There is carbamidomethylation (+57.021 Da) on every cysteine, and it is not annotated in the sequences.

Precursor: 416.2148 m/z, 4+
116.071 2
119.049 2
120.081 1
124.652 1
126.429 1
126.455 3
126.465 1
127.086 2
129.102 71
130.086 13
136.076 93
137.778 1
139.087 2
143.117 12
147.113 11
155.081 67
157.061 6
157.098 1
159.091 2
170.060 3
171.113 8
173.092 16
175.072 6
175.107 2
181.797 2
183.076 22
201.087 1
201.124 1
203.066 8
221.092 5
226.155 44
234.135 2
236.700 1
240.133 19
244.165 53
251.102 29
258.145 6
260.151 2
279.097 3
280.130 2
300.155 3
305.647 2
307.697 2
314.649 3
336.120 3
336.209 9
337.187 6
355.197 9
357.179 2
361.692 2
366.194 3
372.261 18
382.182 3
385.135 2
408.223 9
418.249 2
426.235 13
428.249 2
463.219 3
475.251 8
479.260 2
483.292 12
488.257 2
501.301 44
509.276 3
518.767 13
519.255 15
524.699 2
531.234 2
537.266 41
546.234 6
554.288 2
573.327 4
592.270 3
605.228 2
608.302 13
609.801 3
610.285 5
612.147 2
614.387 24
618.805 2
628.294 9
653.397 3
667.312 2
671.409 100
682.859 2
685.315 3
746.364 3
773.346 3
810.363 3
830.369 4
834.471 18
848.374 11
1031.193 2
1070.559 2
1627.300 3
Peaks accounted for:
mz,ion
147.11,y1 +K
244.17,y2 +P
372.26,y3 +K
501.30,y4 +E
614.39,y5 +L
307.70,y5^2
671.41,y6 +G
336.21,y6^2
834.47,y7 +Y
475.25,y8^2 +D
518.77,y9^2 +S
554.29,y10^2 +A
618.81,y11^2 +E
682.86,y12^2 +K
366.19,y13^4 +P
201.09,b2 +EA
426.24,b4 +PK
357.18,b7^2 +EAS
129.10,y1-H2O
130.09,y1-NH3
226.16,y2-H2O
483.29,y4-H2O
653.40,y6-H2O
609.80,y11-H2O^2
183.08,b2-H2O
280.13,b3-H2O
408.22,b4-H2O
537.27,b5-H2O
608.30,b6-H2O
810.36,b8-H2O
173.09,a2
143.12,GL-CO internal
171.11,GL internal
175.07,SD-CO internal
203.07,SD internal
221.09,YG internal
240.13,KE-H2O internal
251.10,DY-CO internal
258.15,KE internal
279.10,DY internal
300.16,GLE internal
336.12,DYG internal
337.19,PKE-H2O internal
355.20,PKE internal
428.25,GLEK internal
463.22,YGLE internal
628.29,PKEASD internal
136.08,Y immonium
Potential peptides:
- EAPKEASDYGLEKPK [secure]
Formula: C73H116N18O26
Calculated mass: 1660.8308 Da
Precursor error: -0.4 ppm
Intensity explained: 80%
Bond coverage: 13 of 14
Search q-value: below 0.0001
Measured neutral mass: 1660.830 Da

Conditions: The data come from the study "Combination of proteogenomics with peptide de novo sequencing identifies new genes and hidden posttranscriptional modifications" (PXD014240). The origin of the sample is Sordaria macrospora. Sample details: strain: R19027 (wild type); genotype: wild type; genome: PRJNA391581; material: mycelium; time: 7 days; medium: BMM liquid medium; method: trypsin digestion, pH 8. The protein sample was treated with trypsin for digestion.